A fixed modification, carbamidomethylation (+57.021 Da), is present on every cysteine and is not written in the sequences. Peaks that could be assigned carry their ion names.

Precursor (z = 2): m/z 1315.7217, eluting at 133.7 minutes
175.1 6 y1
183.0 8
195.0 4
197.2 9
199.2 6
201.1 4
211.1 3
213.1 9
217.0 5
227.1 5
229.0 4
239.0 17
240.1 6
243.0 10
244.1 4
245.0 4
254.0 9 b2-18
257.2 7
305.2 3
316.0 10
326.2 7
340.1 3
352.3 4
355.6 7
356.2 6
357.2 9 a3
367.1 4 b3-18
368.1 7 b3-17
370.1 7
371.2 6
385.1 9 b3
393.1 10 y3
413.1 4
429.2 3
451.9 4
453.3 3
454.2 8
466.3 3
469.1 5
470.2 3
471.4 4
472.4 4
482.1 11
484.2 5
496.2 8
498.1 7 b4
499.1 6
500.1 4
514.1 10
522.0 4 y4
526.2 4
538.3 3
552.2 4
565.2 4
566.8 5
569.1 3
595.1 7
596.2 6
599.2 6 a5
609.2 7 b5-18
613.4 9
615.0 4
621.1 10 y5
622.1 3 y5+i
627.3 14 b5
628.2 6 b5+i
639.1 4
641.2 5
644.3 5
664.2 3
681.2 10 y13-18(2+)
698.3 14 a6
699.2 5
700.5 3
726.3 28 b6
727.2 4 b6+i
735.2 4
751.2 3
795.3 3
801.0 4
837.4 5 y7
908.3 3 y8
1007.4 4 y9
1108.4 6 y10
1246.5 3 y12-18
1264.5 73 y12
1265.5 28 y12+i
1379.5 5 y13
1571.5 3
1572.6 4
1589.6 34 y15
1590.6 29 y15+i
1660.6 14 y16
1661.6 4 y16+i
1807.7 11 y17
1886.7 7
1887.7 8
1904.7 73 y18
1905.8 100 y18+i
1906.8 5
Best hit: KE[Methyl]IIEVPFAPLDGVTVASEVEAFR
Chance of being right: 45%
Lower-ranked matches: KEIIE[Methyl]VPFAPLDGVTVASEVEAFR, 40%
Positional isomers that this scan does not fully resolve.
Protein: Putative major head protein (ORF122, F1D1E5)
Position in protein: 76-99
Observed mass: 2629.429 Da

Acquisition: Organisms in this study: Vibrio cholerae O1 biovar El Tor str. N16961 and Vibrio phage ICP1_2006_E. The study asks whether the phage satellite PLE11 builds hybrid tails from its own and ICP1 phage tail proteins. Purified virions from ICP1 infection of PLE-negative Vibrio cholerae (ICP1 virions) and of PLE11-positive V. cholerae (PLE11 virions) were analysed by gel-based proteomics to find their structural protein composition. Sample details: strain: ICP1_2006_Dha_E deltaCRISPR deltacas2-3; material: purified ICP1 virions; genotype: PLE-negative host; treatment: infection with ICP1_2006_Dha_E deltaCRISPR deltacas2-3 at MOI 2.5. Proteins were digested with trypsin. For these measurements the instrument was Orbitrap Fusion Lumos and fragmentation was done by HCD. MS2 resolution: low (0.5 m/z tolerance).